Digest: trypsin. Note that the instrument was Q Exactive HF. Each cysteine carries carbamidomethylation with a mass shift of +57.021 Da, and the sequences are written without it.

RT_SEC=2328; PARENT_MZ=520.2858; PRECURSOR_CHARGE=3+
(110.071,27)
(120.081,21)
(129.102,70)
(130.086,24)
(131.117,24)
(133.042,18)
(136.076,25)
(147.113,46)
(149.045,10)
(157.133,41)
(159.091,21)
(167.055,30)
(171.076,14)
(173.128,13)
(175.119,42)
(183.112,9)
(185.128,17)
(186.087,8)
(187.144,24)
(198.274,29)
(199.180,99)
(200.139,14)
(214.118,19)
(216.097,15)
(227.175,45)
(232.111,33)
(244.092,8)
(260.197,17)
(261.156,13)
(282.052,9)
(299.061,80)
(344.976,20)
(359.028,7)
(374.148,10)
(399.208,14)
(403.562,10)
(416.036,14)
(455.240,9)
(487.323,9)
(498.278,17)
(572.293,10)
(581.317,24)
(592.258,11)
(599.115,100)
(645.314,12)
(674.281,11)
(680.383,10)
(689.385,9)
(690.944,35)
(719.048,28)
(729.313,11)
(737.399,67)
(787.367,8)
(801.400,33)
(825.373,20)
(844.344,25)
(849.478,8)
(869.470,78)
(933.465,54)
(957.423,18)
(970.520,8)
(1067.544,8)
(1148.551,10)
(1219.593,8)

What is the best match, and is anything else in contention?
* ILIANTPM[+15.9949]DADKIK | confident

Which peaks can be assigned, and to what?
ion	m/z
y1	147.113
y2	260.197
y6	689.385
y8	933.465
y10	1148.551
y11	1219.593
b2	227.175
y1-H2O	129.102
y1-NH3	130.086
y8-CH4SO	869.470
y9-CH4SO	970.520
a2	199.180